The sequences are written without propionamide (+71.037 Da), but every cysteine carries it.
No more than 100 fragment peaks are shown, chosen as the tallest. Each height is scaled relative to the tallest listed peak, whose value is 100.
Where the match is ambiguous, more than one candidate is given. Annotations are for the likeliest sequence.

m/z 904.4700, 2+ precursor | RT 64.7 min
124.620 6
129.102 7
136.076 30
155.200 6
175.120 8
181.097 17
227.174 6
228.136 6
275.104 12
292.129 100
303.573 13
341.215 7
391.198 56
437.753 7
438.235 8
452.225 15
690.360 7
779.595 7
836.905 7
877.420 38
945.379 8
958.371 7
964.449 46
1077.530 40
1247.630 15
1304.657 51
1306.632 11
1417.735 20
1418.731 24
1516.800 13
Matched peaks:
y1: 175.120
y3: 452.225
y7: 877.420
y8: 964.449
y9: 1077.530
y11: 1247.630
y12: 1304.657
y13: 1417.735
y14: 1516.800
b2: 292.129
b3: 391.198
b2-NH3: 275.104
internal-II: 227.174
internal-QV: 228.136
internal-QVI: 341.215
imm(Y): 136.076
y13 isotope: 1418.731
Peptide candidates:
- YQVIGGIISPVNDNYR - 99%
PTMs: none | Molecular formula: C81H126N22O25 | Mass error: -0.6 ppm | Cleavages seen: 9 of 15 | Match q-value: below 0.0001 | Neutral mass: 1806.925 Da | Order not shown by the fragments: Y1-Q2, G6-I7, P10-D13, N14-Y15

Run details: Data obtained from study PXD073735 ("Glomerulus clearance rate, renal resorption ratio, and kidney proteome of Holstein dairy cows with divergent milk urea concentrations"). organism=Bos taurus. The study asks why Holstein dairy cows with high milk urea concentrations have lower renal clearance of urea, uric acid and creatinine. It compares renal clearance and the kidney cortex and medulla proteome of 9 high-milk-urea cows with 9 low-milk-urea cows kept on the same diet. Proteolytic enzyme: trypsin. Tandem mass spectra were obtained on Q Exactive HF.